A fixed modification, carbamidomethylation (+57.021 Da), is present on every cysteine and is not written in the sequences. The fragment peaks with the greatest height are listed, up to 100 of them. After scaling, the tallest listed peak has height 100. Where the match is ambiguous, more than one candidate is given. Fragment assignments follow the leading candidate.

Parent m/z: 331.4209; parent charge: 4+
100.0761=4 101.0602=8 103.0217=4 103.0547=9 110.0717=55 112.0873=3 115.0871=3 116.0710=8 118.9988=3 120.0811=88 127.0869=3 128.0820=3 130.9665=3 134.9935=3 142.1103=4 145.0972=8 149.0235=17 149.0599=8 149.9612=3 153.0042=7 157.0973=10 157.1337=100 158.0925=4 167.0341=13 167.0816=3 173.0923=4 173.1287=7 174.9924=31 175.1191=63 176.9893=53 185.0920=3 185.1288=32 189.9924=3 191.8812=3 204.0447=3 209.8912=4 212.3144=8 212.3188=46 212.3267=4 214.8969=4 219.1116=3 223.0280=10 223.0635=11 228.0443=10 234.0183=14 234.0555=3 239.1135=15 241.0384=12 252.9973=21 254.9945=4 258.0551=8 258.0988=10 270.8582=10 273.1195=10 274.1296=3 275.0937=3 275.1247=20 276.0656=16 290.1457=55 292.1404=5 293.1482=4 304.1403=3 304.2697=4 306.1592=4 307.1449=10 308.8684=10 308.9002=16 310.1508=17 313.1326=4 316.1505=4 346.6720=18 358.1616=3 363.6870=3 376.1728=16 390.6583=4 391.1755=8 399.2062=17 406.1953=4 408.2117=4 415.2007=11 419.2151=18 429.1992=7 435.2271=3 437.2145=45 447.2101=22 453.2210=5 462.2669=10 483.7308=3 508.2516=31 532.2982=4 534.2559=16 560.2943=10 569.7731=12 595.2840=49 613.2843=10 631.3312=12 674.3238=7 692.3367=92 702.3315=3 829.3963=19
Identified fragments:
175.12 → y1+
290.15 → y2+
437.21 → y3+
219.11 → y3++
508.25 → y4+
595.28 → y5+
692.34 → y6+
346.67 → y6++
829.40 → y7+
415.20 → y7++
483.73 → y8++
534.26 → y9++
569.77 → y10++
185.13 → b2+
631.33 → b6+
408.21 → b8++
158.09 → y1-NH3+
273.12 → y2-NH3+
674.32 → y6-H2O+
406.20 → y7-H2O++
399.21 → b8-H2O++
157.13 → a2+
145.10 → internal AT-CO
157.10 → internal PS-CO
167.08 → internal PS-H2O
173.09 → internal AT
185.09 → internal PS
239.11 → internal TH
275.12 → internal HH
292.14 → internal ATH-H2O
310.15 → internal ATH
358.16 → internal THH-H2O
376.17 → internal THH
447.21 → internal ATHH
110.07 → immonium H
112.09 → immonium R-NH3
120.08 → immonium F
Candidate peptides:
1) ALATHHPSAFDR: very strong
Elemental formula: C58H87N19O17; Calculated mass: 1321.6527 Da; Mass error: +1.3 ppm; Share of listed intensity explained: 62%; Bonds covered: 10 of 11; From protein: BCL11 transcription factor A (BCL11A, Q9H165); Location: 288-299; Species: Homo sapiens; Residues whose order the peaks leave open: A1-L2

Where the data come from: Sample from Homo sapiens. Fragmentation used: HCD.